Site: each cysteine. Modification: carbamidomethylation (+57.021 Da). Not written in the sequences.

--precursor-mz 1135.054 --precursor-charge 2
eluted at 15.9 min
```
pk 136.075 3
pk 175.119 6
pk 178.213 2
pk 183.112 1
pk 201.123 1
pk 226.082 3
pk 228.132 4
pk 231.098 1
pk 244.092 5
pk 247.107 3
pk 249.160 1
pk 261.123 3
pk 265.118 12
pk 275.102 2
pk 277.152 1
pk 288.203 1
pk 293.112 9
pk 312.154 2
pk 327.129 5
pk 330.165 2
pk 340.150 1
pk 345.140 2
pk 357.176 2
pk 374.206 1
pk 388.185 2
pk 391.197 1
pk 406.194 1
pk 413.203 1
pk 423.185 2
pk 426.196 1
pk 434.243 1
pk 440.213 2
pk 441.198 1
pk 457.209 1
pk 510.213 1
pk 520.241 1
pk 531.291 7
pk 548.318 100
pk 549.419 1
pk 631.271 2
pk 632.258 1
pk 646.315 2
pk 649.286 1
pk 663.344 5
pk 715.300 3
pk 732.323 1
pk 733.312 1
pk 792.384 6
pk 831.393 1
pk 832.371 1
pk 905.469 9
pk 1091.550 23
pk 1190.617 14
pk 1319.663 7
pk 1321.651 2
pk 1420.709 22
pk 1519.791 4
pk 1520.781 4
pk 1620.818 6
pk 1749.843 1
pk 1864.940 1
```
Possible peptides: {"EYLNETVTEVWIEDPYIR": "high, 99%"}
PTMs: none | Theoretical neutral mass: 2268.0950 Da | Intensity explained: 91% | Bond coverage: 15 of 17 | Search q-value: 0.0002 | Observed mass: 2268.093 Da
Ion assignments:
- y1, 175.12
- y2, 288.20
- y4, 548.32
- y5, 663.34
- y6, 792.38
- y7, 905.47
- y8, 1091.55
- y9, 1190.62
- y10, 1319.66
- y11, 1420.71
- y12, 1519.79
- y13, 1620.82
- y14, 1749.84
- b2, 293.11
- b3, 406.19
- b4, 520.24
- b5, 649.29
- y3-NH3, 434.24
- y4-NH3, 531.29
- y5-NH3, 646.32
- b2-H2O, 275.10
- b3-H2O, 388.19
- b5-H2O, 631.27
- b5-NH3, 632.26
- b6-H2O, 732.32
- b6-NH3, 733.31
- b7-H2O, 831.39
- b7-NH3, 832.37
- a2, 265.12
- int. TV-H2O, 183.11
- int. TV, 201.12
- int. NE-H2O, 226.08
- int. LN, 228.13
- int. ET, 231.10
- int. NE, 244.09
- int. YL-CO, 249.16
- int. PY, 261.12
- int. YL, 277.15
- int. ETV-H2O, 312.15
- int. NET-H2O, 327.13
- int. ETV, 330.17
- int. NET, 345.14
- int. LNE, 357.18
- int. PYI, 374.21
- int. YLN, 391.20
- Imm-Y, 136.08

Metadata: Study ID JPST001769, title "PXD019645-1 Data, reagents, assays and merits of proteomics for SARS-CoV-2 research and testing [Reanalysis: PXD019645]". Digest: trypsin. Instrument = Orbitrap Fusion Lumos.